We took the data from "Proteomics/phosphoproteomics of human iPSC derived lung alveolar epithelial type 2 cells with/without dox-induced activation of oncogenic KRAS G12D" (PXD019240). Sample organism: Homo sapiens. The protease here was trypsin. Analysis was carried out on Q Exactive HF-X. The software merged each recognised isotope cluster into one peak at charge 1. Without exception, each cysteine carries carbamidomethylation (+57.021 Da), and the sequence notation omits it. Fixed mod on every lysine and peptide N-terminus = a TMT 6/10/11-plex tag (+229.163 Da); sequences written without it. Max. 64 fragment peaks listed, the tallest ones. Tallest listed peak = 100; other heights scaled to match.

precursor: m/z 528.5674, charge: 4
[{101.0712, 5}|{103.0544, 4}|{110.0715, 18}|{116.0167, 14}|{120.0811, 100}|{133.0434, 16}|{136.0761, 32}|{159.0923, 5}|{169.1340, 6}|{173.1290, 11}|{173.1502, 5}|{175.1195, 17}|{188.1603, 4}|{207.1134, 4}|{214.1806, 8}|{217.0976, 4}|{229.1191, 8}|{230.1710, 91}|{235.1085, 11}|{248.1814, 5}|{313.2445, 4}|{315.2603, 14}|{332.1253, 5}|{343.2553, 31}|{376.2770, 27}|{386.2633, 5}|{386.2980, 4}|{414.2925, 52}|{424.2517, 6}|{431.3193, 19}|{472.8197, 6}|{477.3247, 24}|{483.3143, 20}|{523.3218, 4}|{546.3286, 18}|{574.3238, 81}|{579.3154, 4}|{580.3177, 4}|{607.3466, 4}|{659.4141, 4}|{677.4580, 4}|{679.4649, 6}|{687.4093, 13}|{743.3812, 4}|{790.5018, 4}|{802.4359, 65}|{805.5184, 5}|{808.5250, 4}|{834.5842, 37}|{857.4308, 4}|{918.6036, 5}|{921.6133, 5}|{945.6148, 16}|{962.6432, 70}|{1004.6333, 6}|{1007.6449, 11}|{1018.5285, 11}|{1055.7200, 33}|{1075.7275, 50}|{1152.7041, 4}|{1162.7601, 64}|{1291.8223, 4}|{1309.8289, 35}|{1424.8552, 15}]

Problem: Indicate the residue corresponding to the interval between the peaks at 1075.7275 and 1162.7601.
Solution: With a residue mass of 87.0320, serine (S) matches the gap of 87.0326.

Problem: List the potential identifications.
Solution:
1) IACLDFSLQKTK, 99%

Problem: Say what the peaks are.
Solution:
101.0712	imm Q
120.0811	imm F
133.0434	imm C(cam)
207.1134	int FS-CO
217.0976	int FS-H2O
229.1191	int LD
230.1710	whole tag
235.1085	int FS
315.2603	a1
343.2553	b1
376.2770	y1
386.2980	a2
414.2925	b2
472.8197	y4-H2O²⁺
477.3247	y2
546.3286	a3
574.3238	b3
659.4141	a4
687.4093	b4
802.4359	b5
834.5842	y3
945.6148	y4-NH3
962.6432	y4
1018.5285	b7-H2O
1075.7275	y5
1162.7601	y6
1291.8223	y7-H2O
1309.8289	y7
1424.8552	y8

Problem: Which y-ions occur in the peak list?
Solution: y1, y2, y3, y4, y5, y6, y7 and y8.

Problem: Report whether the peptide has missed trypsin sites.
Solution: 1, namely after K10.

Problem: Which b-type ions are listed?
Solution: b1, b2, b3, b4 and b5.